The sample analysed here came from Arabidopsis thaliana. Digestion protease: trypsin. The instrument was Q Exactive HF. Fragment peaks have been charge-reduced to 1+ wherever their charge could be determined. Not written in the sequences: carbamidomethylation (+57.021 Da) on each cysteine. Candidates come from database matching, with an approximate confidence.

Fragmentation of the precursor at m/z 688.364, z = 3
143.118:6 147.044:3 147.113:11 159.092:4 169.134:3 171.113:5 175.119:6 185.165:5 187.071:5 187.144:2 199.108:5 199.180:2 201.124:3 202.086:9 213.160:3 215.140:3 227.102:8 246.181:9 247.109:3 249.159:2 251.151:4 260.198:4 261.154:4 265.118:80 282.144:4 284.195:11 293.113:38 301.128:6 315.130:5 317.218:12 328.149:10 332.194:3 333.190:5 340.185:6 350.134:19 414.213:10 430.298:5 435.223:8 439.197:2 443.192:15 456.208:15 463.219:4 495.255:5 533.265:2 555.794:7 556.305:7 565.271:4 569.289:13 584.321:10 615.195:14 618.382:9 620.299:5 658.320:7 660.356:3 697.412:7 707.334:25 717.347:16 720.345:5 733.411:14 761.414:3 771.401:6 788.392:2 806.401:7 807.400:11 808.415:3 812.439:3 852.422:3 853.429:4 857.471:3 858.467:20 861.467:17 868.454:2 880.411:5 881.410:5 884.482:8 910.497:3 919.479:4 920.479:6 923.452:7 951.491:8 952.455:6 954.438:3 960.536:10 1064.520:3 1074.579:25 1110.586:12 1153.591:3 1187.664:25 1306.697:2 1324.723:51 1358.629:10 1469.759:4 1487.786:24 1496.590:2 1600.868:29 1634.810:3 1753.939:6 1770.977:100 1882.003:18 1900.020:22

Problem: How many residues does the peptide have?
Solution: It has 18 residues.

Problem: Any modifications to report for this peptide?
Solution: No, none.

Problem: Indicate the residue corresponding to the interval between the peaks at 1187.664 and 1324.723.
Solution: The separation is 137.059, consistent with histidine (H) at residue mass 137.059.

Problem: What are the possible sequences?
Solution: YEGILYHLNVQDSTLGLK - 99%

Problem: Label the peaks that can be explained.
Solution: y(16) = 1770.977, a(2) = 265.118, y(12) = 1324.723, b(2) = 293.113, y(14) = 1600.868, y(10) = 1074.579, y(11) = 1187.664, y(13) = 1487.786, y(17) = 1900.020, b(3) = 350.134, y(17)-H2O = 1882.003, y(8) = 861.467, y(7) = 733.411, y(3) = 317.218, internal-GIL = 284.195, y(1) = 147.113, internal-LYH = 414.213, y(9) = 960.536, y(6) = 618.382, a(4) = 435.223, y(16)-NH3 = 1753.939, internal-GI-CO = 143.118, internal-YH = 301.128, y(4) = 430.298, internal-EG = 187.071, b(8)++ = 495.255, internal-GI = 171.113, b(4) = 463.219, y(2) = 260.198, internal-HL = 251.151, internal-TL = 215.140, internal-TL-CO = 187.144

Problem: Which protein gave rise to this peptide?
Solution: Decapping 5-like protein (DCP5-L, Q9FH77), residues 48 to 65; the same sequence is also encoded elsewhere (other genes: 4).

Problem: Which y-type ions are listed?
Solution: y1, y2, y3, y4, y6, y7, y8, y9, y10, y11, y12, y13, y14, y16 and y17.